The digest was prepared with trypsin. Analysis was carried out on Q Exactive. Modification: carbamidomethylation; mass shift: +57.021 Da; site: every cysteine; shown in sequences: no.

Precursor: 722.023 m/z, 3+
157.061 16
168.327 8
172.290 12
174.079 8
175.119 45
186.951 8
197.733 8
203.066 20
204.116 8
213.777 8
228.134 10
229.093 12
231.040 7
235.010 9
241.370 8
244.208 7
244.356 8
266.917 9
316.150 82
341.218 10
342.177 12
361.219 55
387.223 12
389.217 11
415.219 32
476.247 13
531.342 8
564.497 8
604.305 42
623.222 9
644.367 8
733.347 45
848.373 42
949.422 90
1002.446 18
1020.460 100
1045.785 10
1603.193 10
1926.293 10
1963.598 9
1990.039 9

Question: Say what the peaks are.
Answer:
175.119 y1
203.066 b2
228.134 int(VQ)
229.093 int(NN)
316.150 b3
341.218 int(LVQ)
342.177 int(NNL)
361.219 y3
387.223 a4
389.217 int(QLF)
415.219 b4
476.247 y4
604.305 y5
733.347 y6
848.373 y7
949.422 y8
1002.446 y9-H2O
1020.460 y9

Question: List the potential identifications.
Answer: SDLVQLFNNLATDEQDSVR (prob. 99%)

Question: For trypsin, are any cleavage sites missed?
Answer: No.

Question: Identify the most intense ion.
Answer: The peak at m/z 1020.460 is assigned to y9, which represents the last 9 residues (ATDEQDSVR), charge 1+.

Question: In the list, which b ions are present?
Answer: b2, b3 and b4.

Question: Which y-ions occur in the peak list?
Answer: y1, y3, y4, y5, y6, y7, y8 and y9.